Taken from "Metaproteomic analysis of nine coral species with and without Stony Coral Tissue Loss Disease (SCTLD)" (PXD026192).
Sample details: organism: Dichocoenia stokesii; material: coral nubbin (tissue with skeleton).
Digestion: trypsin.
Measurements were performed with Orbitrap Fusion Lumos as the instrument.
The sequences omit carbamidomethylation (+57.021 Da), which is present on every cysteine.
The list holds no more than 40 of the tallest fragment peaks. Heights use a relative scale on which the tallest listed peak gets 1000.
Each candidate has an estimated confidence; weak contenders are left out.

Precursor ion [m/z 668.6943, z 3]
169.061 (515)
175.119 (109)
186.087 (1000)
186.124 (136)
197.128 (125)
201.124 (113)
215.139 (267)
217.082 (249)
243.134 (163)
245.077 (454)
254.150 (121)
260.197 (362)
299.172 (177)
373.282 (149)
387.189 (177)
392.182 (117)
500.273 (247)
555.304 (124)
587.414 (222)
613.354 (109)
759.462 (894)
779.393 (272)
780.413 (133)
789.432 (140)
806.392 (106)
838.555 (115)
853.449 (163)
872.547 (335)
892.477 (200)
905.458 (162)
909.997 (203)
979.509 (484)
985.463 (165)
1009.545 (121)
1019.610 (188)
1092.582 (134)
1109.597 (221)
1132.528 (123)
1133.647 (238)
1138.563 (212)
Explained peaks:
y2 +IK 260.197
y3 +I 373.282
y5 +TL 587.414
y10 1133.647
y15^2 853.449
y16^2 +L 909.997
b2 +GQ 186.087
b3 +L 299.172
y14-17^2 780.413
b2-17 169.061
ID: GQLEEEGKDFLGNTLIIK
Probability: 90%
Modified residues: none
Precursor error: +1.8 ppm
Backbone bonds with an ion: 6 of 17
Precursor neutral mass: 2003.061 Da